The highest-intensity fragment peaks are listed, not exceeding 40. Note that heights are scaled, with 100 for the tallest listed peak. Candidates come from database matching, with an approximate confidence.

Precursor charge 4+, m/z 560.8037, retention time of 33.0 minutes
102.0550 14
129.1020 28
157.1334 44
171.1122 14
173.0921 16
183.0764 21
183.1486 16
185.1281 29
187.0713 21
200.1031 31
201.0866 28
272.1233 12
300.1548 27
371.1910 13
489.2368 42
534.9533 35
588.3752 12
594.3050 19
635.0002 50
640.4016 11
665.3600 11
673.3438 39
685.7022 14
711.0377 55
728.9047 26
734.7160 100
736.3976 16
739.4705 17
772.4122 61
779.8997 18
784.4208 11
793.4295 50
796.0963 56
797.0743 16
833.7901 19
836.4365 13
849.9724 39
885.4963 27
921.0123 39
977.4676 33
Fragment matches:
m/z 588.3752: y5
m/z 728.9047: y14++
m/z 793.4295: y15++ +E
m/z 849.9724: y16++ +L
m/z 885.4963: y17++ +A
m/z 921.0123: y18++ +A
m/z 200.1031: b2 +AQ
m/z 129.1020: y1-H2O
m/z 784.4208: y15-H2O++
m/z 183.0764: b2-NH3
m/z 272.1233: internal AEA
m/z 300.1548: internal EGL
m/z 371.1910: internal AEGL
m/z 102.0550: immonium E
ID: AQAEAALEAARAEAEGLALKEK
Est. probability: 0.90
Error: +2.2 ppm
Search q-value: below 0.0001
Protein match: Band 7 protein (Amuc_1175, B2URB5)
Residues: 282-303
Protein's organism: Akkermansia muciniphila
Residues whose order the peaks leave open: A1-Q2, A3-E4, A9-L17, A18-K22

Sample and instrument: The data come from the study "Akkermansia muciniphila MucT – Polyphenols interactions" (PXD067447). Taxon: Akkermansia muciniphila ATCC BAA-835. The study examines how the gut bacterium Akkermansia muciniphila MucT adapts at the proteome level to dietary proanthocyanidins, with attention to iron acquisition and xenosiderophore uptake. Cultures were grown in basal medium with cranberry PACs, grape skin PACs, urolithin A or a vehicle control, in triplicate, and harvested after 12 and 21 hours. Sample conditions: strain: MucT (ATCC BAA-835); material: cells; medium: basal medium; treatment: vehicle control; time: 21 h. Peptides were generated by digestion with trypsin. The mass spectrometer used was Orbitrap Exploris 480, with HCD as the fragmentation method.